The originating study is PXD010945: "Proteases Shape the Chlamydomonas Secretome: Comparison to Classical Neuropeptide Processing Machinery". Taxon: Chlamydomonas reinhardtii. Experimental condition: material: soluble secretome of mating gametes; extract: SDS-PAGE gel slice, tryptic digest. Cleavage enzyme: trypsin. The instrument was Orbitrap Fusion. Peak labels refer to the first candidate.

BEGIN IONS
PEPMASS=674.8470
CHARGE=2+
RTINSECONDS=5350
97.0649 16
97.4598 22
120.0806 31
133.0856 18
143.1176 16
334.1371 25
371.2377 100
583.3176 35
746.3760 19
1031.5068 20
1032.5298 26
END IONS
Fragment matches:
| m/z | ion |
|---|---|
| 371.2377 | y3 +PVR |
| 583.3176 | y5 +PD |
| 746.3760 | y6 +Y |
| 1031.5068 | y9 +GEV |
| 143.1176 | a2 |
| 334.1371 | internal-FGE |
| 120.0806 | imm F |
Match: AVFGEVYPDPVR - 90%
Modifications: none
Chemical formula: C63H93N15O18
Monoisotopic mass: 1347.6823 Da
Bond coverage: 4 of 11
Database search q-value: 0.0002
Species: Chlamydomonas reinhardtii
Residues whose order the peaks leave open: A1-F3, G4-V6, P8-D9, P10-R12